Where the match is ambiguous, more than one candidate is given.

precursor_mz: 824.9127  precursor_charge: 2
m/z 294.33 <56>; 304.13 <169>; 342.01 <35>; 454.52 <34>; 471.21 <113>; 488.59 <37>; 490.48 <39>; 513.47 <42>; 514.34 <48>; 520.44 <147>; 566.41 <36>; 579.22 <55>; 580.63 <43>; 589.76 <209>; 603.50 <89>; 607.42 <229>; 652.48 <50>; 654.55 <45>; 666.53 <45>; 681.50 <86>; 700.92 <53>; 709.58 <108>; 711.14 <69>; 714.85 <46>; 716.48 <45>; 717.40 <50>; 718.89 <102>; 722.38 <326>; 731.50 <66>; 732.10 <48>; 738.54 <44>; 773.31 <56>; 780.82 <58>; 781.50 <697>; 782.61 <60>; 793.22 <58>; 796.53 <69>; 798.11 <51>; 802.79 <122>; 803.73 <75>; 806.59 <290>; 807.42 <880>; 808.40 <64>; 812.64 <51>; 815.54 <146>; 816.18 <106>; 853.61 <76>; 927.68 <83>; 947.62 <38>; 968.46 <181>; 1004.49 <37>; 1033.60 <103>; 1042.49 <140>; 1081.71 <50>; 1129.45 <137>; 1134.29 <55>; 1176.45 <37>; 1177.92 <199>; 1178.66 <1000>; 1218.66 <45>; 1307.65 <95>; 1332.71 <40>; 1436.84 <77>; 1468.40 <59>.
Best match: LVEEPIDMDSPEIR(+6), 0.99
Precursor error: -0.8 ppm
Matched intensity: 43%
Backbone bonds with an ion: 10 of 13
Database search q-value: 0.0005
Species: Mus musculus
Peaks accounted for: 294.33 (y2+), 520.44 (y4+), 607.42 (y5+), 722.38 (y6+), 853.61 (y7+), 968.46 (y8+), 1081.71 (y9+), 1178.66 (y10+), 589.76 (y10++), 1307.65 (y11+), 654.55 (y11++), 1436.84 (y12+), 718.89 (y12++), 471.21 (b4+), 681.50 (b6+), 796.53 (b7+), 927.68 (b8+), 1042.49 (b9+), 1129.45 (b10+), 816.18 (precursor-H2O++)

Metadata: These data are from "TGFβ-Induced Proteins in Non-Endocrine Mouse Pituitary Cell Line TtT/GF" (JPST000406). This sample is of Mus musculus origin. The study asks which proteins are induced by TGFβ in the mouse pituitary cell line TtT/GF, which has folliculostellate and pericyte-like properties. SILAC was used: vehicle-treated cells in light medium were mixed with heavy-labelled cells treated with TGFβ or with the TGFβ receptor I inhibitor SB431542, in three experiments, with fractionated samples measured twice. Conditions of this sample: strain: TtT/GF; material: cultured cells; silac mix: vehicle (light) and SB431542 TGFβ receptor I inhibitor (heavy); fraction: fraction 2. enzyme=trypsin. MS/MS acquired on LTQ Orbitrap. Fragment tolerance: 0.5 m/z.